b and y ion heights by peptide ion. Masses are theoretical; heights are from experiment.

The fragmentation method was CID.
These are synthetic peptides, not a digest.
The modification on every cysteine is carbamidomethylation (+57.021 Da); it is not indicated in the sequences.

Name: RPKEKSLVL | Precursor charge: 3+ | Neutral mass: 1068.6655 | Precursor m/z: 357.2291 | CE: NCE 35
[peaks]
132.10 , 0.08 "y1"
191.63 , 0.01 "b3^2"
231.17 , 0.01 "y2"
254.16 , 0.03 "b2"
256.15 , 0.01 "b4^2"
280.19 , 0.01 "y5^2"
320.20 , 0.02 "b5^2"
344.25 , 0.01 "y3"
382.26 , 0.01 "b3"
408.76 , 0.05 "y7^2"
420.26 , 0.04 "b7^2"
431.29 , 0.01 "y4"
457.29 , 0.01 "y8^2"
469.79 , 1.00 "b8^2"
511.30 , 0.01 "b4"
559.38 , 0.01 "y5"
639.39 , 0.01 "b5"
688.42 , 0.01 "y6"
726.43 , 0.01 "b6"

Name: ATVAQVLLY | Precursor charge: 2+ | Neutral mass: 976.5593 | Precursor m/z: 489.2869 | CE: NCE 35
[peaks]
173.09 , 0.01 "b2"
182.08 , 0.51 "y1"
272.16 , 0.01 "b3"
295.17 , 0.38 "y2"
343.20 , 0.02 "b4"
408.25 , 0.29 "y3"
471.26 , 0.36 "b5"
507.32 , 0.41 "y4"
570.32 , 0.27 "b6"
635.38 , 0.03 "y5"
683.41 , 0.39 "b7"
706.41 , 0.01 "y6"
796.49 , 1.00 "b8"
805.48 , 0.01 "y7"
906.53 , 0.01 "y8"

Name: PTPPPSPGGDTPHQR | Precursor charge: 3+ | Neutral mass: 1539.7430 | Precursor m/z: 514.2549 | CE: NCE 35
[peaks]
152.09 , 0.01 "y2^2"
175.12 , 0.02 "y1"
199.11 , 0.11 "b2"
220.62 , 0.02 "y3^2"
269.15 , 0.02 "y4^2"
296.16 , 0.01 "b3"
303.18 , 0.01 "y2"
319.67 , 0.05 "y5^2"
377.19 , 0.02 "y6^2"
393.21 , 0.01 "b4"
405.70 , 0.02 "y7^2"
434.21 , 0.02 "y8^2"
440.24 , 0.02 "y3"
482.73 , 0.09 "y9^2"
490.27 , 0.03 "b5"
526.25 , 0.01 "y10^2"
537.29 , 0.05 "y4"
574.78 , 0.06 "y11^2"
577.30 , 0.07 "b6"
623.30 , 0.16 "y12^2"
638.34 , 0.02 "y5"
671.83 , 1.00 "y13^2"
674.35 , 0.02 "b7"
722.35 , 0.05 "y14^2"
731.37 , 0.01 "b8"
753.36 , 0.01 "y6"
788.39 , 0.01 "b9"
810.39 , 0.01 "y7"
867.41 , 0.01 "y8"
903.42 , 0.01 "b10"
964.46 , 0.01 "y9"
1004.47 , 0.01 "b11"
1051.49 , 0.01 "y10"
1148.54 , 0.01 "y11"
1245.60 , 0.01 "y12"